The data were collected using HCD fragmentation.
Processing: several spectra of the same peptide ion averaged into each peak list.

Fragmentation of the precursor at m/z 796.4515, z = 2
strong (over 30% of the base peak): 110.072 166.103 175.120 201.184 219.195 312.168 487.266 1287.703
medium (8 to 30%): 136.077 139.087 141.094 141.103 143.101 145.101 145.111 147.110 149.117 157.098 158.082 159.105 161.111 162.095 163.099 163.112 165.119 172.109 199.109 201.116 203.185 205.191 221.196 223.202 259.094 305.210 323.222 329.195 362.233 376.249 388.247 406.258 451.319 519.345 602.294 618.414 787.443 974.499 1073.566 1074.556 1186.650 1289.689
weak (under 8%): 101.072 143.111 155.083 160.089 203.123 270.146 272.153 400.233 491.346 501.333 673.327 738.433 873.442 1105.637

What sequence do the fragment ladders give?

Precursor m/z 796.4515, charge 2+, neutral mass 1590.888 Da.

y series, read from the C-terminus, beginning at water plus a proton (19.018):
y1 175.120: +156.102 = R
y3 329.195: +154.075 = tentatively G + P, order unknown
y4 400.233: +71.038 = A
y5 487.266: +87.033 = S
y6 602.294: +115.028 = a gap consistent with D
y7 673.327: +71.033 = A
y9 873.442: +200.115 = tentatively L/I + S, or T + V, order unknown
y10 974.499: +101.057 = T
y11 1073.566: +99.067 = V
y12 1186.650: +113.084 = L/I
MH+ minus the last y ion: 405.25 = T with the terminal +304.21

b series | from N-terminus | start H+ (1.007):
b1 406.258: +405.251 = T with the terminal +304.21
b2 519.345: +113.087 = L/I
b3 618.414: +99.069 = V
b? 1105.637: +487.223 = residues not identified by this step

Partial sequence: (+304.21)-TLVT[200.115]A[115.028]SA[154.075]R. L is written for L/I.

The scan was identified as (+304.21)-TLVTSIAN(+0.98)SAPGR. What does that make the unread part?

- SI: calculated 200.116, observed 200.115
- N(+0.98): calculated 115.027, observed 115.028
- PG: calculated 154.074, observed 154.075
The whole peptide comes to 1590.888 Da, against 1590.888 measured.

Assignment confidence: 99%
Peaks accounted for: 175.120 y1; 305.210 intact tag; 312.168 y3-NH3; 329.195 y3; 400.233 y4; 406.258 b1; 487.266 y5; 491.346 a2; 501.333 b2-H2O; 519.345 b2; 602.294 y6; 618.414 b3; 673.327 y7; 787.443 prec-H2O^2; 873.442 y9; 974.499 y10; 1073.566 y11; 1074.556 y11 iso1; 1105.637 b8; 1186.650 y12